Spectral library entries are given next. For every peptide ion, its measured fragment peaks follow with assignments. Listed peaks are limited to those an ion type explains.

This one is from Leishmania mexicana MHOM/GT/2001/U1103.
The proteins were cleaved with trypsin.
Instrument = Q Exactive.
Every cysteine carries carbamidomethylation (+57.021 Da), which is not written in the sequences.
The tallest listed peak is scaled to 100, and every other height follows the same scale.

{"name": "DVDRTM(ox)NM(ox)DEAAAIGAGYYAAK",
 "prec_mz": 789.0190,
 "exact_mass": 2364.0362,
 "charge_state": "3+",
 "peaks": [[187.11, 29, "a2"], [215.10, 10, "b2"], [218.15, 11, "y2"], [245.08, 4, "internal DE"], [289.19, 14, "y3"], [316.11, 7, "internal DEA"], [452.25, 22, "y4"], [486.23, 5, "b4"], [498.20, 4, "b8(2+)"], [555.71, 15, "b9(2+)"], [611.73, 2, "b10-17(2+)"], [620.23, 23, "b10(2+)"], [655.76, 18, "b11(2+)"], [672.33, 22, "y6"], [691.28, 6, "b12(2+)"], [734.32, 12, "b6"], [743.38, 18, "y7"], [800.39, 100, "y8"], [848.36, 16, "b7"], [913.48, 33, "y9"], [984.51, 20, "y10"], [995.40, 11, "b8"], [1046.42, 2, "b9-64"], [1055.56, 12, "y11"], [1110.42, 7, "b9"], [1239.46, 6, "b10"], [1452.58, 9, "b13"]]}
Estimated confidence: 0.99